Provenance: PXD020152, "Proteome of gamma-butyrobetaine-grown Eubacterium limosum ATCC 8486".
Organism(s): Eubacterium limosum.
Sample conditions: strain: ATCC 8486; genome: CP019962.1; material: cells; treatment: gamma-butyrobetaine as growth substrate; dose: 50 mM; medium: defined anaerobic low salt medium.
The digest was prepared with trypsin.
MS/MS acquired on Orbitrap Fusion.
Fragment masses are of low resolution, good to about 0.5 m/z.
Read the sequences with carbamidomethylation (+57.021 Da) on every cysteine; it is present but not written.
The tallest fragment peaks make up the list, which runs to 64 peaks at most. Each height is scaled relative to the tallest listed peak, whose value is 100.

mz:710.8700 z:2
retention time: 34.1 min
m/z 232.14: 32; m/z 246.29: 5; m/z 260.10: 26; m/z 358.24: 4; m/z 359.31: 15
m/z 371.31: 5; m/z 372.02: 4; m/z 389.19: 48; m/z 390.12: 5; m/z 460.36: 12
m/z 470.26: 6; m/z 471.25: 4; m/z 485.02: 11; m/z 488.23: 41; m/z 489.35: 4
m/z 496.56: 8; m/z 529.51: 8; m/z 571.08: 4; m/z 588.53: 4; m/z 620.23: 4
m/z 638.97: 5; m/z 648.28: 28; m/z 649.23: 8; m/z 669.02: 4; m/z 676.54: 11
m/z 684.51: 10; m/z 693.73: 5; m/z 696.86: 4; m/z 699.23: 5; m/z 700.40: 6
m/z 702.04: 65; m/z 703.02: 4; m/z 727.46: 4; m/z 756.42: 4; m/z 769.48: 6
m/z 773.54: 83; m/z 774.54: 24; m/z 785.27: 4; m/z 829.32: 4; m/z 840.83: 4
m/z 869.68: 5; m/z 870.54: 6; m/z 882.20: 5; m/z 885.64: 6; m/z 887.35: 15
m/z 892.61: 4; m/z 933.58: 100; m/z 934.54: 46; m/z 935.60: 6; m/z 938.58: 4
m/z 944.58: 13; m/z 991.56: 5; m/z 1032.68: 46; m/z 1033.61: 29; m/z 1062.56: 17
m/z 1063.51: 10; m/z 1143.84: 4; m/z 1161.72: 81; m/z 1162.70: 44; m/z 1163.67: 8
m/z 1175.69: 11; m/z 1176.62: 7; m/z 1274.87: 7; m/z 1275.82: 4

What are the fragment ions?
y(2) = 246.29, y(3) = 359.31, y(5) = 529.51, y(6) = 676.54, y(7) = 773.54, y(8) = 933.58, y(9) = 1032.68, y(10) = 1161.72, b(2) = 260.10, b(3) = 389.19, b(4) = 488.23, b(5) = 648.28, b(9) = 1062.56, b(10) = 1175.69, y(7)-NH3 = 756.42, b(3)-H2O = 371.31, b(4)-H2O = 470.26, b(6)-H2O = 727.46, a(2) = 232.14, a(4) = 460.36, a(5) = 620.23, precursor-H2O 2+ = 702.04, b(3) isotope = 390.12, b(4) isotope = 489.35, b(5) isotope = 649.23, y(7) isotope = 774.54, y(8) isotope = 934.54, y(9) isotope = 1033.61, b(9) isotope = 1063.51, y(10) isotope = 1162.70, b(10) isotope = 1176.62

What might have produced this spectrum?
CVEVCPFGLIVK - secure, 99%